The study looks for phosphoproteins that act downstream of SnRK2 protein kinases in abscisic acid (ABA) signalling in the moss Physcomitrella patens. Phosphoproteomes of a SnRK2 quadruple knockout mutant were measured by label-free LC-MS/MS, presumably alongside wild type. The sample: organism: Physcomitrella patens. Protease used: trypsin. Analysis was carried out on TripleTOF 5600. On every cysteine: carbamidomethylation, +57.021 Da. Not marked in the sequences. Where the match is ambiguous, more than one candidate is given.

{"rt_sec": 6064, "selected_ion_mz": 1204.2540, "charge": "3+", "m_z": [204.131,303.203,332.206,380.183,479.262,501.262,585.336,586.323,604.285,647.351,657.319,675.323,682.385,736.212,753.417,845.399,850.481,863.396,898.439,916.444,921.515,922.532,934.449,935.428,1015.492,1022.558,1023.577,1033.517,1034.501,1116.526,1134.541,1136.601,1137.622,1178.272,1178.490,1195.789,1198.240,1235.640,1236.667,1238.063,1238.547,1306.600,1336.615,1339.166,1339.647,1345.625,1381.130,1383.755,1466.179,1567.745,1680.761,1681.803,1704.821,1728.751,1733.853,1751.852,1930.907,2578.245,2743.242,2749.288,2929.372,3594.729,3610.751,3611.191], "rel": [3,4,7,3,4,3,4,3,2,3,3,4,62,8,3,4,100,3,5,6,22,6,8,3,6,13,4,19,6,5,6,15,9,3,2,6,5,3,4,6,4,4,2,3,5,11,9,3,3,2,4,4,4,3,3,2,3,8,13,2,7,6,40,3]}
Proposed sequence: AGSTSLSASTAVTGDNFLATDCTFVNTAPAPPGGAVGK
Confidence: 90%
Monoisotopic mass: 3609.7257 Da
Matched intensity: 70%
Cleavages seen: 18 of 37
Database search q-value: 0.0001
Neutral mass: 3609.740 Da
Peak annotations: 850.481 (y10), 682.385 (y8), 3610.751 (parent), 921.515 (y11), 1033.517 (b12), 1136.601 (y13), 2743.242 (b28-H2O), 1022.558 (y12), 934.449 (b11), 2578.245 (y26), 2929.372 (b30), 1015.492 (b12-H2O), 916.444 (b11-H2O), 1198.240 (parent-H2O+++), 479.262 (internal PPGGAV), 1306.600 (b15), 845.399 (b10-H2O), 585.336 (y7), 303.203 (y3), 675.323 (b8), 1339.166 (y27++), 657.319 (b8-H2O), 753.417 (y9), 1930.907 (y20), 863.396 (b10), 204.131 (y2), 1733.853 (b19-H2O), 1751.852 (b19), 1567.745 (b17), 604.285 (b7)